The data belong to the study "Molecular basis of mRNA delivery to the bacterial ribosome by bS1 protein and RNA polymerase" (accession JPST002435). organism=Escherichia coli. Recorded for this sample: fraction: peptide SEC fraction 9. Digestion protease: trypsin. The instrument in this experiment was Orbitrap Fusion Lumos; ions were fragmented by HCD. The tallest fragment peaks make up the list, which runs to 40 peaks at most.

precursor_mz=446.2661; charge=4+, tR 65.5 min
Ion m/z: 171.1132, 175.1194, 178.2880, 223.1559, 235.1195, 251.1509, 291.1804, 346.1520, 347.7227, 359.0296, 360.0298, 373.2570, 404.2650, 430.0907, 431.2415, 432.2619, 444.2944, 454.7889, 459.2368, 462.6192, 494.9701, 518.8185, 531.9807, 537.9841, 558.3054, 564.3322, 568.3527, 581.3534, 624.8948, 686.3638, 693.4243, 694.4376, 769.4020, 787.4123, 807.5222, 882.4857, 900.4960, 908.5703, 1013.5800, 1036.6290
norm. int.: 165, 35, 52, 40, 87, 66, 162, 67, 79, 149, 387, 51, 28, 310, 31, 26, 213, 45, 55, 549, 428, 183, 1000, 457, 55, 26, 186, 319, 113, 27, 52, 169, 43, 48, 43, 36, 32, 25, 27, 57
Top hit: GIEPHLVGATILHAVVR
How sure: high
Close rivals: -
Modified residues: none | Formula: C81H136N24O21 | Calculated mass: 1781.0312 Da | Matched intensity: 60% | Bond coverage: 13 of 16 | Protein's organism: Escherichia coli | Residues the ladder does not order: G1-I2, G8-A9
Annotated peaks: y1 175.1194; y3 373.2570; y4 444.2944; y5 581.3534; y5^2 291.1804; y6 694.4376; y6^2 347.7227; y7 807.5222; y7^2 404.2650; y8 908.5703; y8^2 454.7889; y10 1036.6290; y10^2 518.8185; y11^2 568.3527; y12^2 624.8948; y13^2 693.4243; y13^3 462.6192; y14^3 494.9701; y15^3 537.9841; b2 171.1132; y5-NH3 564.3322; internal HL-CO 223.1559; internal PH 235.1195; internal HL 251.1509